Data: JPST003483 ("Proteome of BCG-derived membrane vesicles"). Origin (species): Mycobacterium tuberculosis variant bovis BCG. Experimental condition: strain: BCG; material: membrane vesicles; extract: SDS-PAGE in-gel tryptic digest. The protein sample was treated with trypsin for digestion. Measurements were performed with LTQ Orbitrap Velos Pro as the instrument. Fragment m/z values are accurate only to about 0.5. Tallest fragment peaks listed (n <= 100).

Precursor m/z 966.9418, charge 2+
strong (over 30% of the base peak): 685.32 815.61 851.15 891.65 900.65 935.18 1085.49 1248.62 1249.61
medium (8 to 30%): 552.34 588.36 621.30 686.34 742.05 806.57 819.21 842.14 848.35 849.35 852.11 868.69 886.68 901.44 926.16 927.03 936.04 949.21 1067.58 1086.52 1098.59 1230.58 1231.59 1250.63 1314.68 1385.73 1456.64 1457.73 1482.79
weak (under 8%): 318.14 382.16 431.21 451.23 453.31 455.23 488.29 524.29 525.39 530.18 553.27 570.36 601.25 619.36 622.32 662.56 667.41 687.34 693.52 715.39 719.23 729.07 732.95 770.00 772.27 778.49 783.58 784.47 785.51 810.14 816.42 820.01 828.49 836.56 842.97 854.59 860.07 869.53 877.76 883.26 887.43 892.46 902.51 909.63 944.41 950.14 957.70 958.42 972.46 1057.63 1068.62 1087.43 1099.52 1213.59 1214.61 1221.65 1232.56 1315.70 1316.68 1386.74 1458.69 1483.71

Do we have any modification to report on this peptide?
Yes, oxidation on M14.

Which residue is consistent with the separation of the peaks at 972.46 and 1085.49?
For a gap of 113.03, the match is leucine or isoleucine (L/I), with residue mass 113.08.

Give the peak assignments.
451.23: y4; 530.18: b5-H2O; 588.36: y5; 601.25: b6-H2O; 619.36: b6; 685.32: y6; 686.34: y6 isotope; 742.05: b13^2+; 815.61: b14^2+; 848.35: y7; 849.35: y7 isotope; 851.15: b15^2+; 900.65: b16^2+; 972.46: b9; 1067.58: b10-H2O; 1068.62: b10-H2O isotope; 1085.49: b10; 1086.52: b10 isotope; 1098.59: y9; 1099.52: y9 isotope; 1213.59: y10; 1214.61: y10 isotope; 1230.58: b11-H2O; 1231.59: b11-H2O isotope; 1248.62: b11; 1249.61: b11 isotope; 1314.68: y11; 1315.70: y11 isotope; 1385.73: y12; 1386.74: y12 isotope; 1456.64: y13; 1457.73: y13 isotope; 1482.79: b13; 1483.71: b13 isotope

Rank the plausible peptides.
ETFVAATDHIYPHM(+15.99)AVD
Posterior probability: 99%